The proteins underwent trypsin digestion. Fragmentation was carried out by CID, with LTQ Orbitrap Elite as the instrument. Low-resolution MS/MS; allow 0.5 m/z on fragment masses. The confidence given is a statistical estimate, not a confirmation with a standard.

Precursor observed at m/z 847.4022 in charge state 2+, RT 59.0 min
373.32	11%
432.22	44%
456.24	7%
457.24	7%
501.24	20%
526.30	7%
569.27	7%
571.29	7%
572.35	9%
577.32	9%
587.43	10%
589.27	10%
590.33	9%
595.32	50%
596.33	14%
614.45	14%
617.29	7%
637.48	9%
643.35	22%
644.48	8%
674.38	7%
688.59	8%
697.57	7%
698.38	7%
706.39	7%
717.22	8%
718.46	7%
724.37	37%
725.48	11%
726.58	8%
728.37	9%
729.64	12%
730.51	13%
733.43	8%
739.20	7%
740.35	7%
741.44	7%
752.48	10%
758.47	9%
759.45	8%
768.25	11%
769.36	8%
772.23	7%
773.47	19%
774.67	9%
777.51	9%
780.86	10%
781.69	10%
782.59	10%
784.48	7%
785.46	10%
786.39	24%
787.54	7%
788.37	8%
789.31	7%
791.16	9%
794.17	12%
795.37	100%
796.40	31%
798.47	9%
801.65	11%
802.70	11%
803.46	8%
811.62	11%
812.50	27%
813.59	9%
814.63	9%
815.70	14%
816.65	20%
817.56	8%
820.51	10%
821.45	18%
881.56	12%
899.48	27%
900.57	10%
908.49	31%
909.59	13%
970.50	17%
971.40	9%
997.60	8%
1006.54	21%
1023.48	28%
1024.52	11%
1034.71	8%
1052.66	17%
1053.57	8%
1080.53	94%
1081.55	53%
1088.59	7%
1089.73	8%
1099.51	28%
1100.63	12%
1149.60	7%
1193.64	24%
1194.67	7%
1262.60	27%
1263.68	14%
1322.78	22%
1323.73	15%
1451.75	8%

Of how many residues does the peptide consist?
The peptide is 15 residues long.

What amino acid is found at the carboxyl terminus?
Residue: lysine (K).

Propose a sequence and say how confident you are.
1. IEEELGDIAEYPGMK: 99%

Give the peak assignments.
{"432.22": "y4", "501.24": "b4", "577.32": "y5-H2O", "595.32": "y5", "614.45": "b5", "643.35": "a6", "706.39": "y6-H2O", "724.37": "y6", "725.48": "y6 isotope", "786.39": "b7", "787.54": "b7 isotope", "795.37": "y7", "796.40": "y7 isotope", "899.48": "b8", "900.57": "b8 isotope", "908.49": "y8", "909.59": "y8 isotope", "970.50": "b9", "971.40": "b9 isotope", "1023.48": "y9", "1024.52": "y9 isotope", "1080.53": "y10", "1081.55": "y10 isotope", "1099.51": "b10", "1100.63": "b10 isotope", "1193.64": "y11", "1194.67": "y11 isotope", "1262.60": "b11", "1263.68": "b11 isotope", "1322.78": "y12", "1323.73": "y12 isotope", "1451.75": "y13"}

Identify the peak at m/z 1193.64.
The ion at m/z 1193.64 is y11, corresponding to the last 11 residues (LGDIAEYPGMK), charge 1+.